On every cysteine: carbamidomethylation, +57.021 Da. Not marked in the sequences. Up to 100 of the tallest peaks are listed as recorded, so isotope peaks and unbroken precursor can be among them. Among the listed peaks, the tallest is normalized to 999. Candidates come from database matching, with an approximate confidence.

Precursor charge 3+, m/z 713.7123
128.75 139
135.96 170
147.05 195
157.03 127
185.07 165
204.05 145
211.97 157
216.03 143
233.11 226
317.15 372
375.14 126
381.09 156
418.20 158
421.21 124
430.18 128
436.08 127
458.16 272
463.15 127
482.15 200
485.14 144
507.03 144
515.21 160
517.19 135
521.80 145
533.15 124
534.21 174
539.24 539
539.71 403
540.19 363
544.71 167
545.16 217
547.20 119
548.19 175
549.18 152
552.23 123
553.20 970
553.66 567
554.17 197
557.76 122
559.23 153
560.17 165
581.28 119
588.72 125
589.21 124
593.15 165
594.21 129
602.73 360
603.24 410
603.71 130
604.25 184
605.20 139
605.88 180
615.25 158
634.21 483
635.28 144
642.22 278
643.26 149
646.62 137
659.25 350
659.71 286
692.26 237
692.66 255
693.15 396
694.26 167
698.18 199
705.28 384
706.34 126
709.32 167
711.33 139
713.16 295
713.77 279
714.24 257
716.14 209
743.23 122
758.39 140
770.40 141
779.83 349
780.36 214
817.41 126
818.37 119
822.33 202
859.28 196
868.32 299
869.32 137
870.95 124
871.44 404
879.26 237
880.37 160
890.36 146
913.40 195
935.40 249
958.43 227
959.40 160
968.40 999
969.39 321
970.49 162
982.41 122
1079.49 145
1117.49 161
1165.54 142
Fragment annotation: {"147.05": "y(1)", "381.09": "y(3)", "482.15": "y(4)", "581.28": "y(5)", "709.32": "y(6)", "822.33": "y(7)", "935.40": "y(8)", "458.16": "b(4)", "642.22": "b(6)", "968.40": "b(9)", "553.20": "b(10)(2+)", "603.24": "b(11)(2+)", "659.25": "b(12)(2+)", "716.14": "b(13)(2+)", "779.83": "b(14)(2+)", "317.15": "a(3)", "216.03": "a(2) or y(2)-18", "643.26": "b(6) M+1", "969.39": "b(9) M+1"}
Peptide: RSTLPSPNDHVILQVTM[Oxidation]SK, 99%
Modifications: oxidation on M17
Chemical formula: C91H155N27O30S
Share of listed intensity explained: 28%
Source protein: Extracellular solute-binding protein, family 3 (Tery_1998, Q113S7)
Species: Trichodesmium erythraeum
Measured neutral mass: 2138.115 Da

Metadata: Taxon: Trichodesmium erythraeum IMS101. Recorded for this sample: strain: IMS101. Proteins were subjected to digestion with trypsin. Data were collected on Orbitrap Fusion. Expect fragment mass errors of up to 0.5 m/z.